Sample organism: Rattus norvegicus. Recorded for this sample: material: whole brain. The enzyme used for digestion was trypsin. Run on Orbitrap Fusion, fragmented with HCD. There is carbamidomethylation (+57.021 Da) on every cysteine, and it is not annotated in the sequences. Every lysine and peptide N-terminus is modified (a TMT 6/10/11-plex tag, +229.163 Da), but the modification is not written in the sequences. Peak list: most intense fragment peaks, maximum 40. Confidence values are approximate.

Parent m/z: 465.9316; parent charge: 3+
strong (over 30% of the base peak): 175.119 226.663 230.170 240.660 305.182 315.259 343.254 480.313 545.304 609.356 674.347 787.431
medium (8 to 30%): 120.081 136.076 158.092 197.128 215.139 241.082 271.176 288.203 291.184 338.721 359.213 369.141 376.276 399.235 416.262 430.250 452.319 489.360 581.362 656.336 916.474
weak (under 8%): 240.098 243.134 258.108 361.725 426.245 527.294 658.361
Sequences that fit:
1. LHELEEQLR | 99%
Modifications: only the fixed ones | Molecular formula: C58[13C]4H103N16[15N]O19 | Matched intensity: 76% | Backbone bonds with an ion: 8 of 8 | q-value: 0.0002 | Species: Rattus norvegicus | Neutral mass: 1394.773 Da | Order not fixed by the main ion series: none
Fragment assignments:
ion	m/z
y1-17	158.09
y1	175.12
EL-28 internal	215.14
whole tag	230.17
EQ-18 internal	240.10
b2^2+	240.66
EL internal	243.13
EQ internal	258.11
y2-17	271.18
y2	288.20
b3^2+	305.18
a1	315.26
b1	343.25
b4^2+	361.73
y3-17	399.24
y3	416.26
b5^2+	426.25
a2	452.32
b2	480.31
y4-18	527.29
y4	545.30
a3	581.36
b3	609.36
y5-18	656.34
y5	674.35
y6	787.43
y7	916.47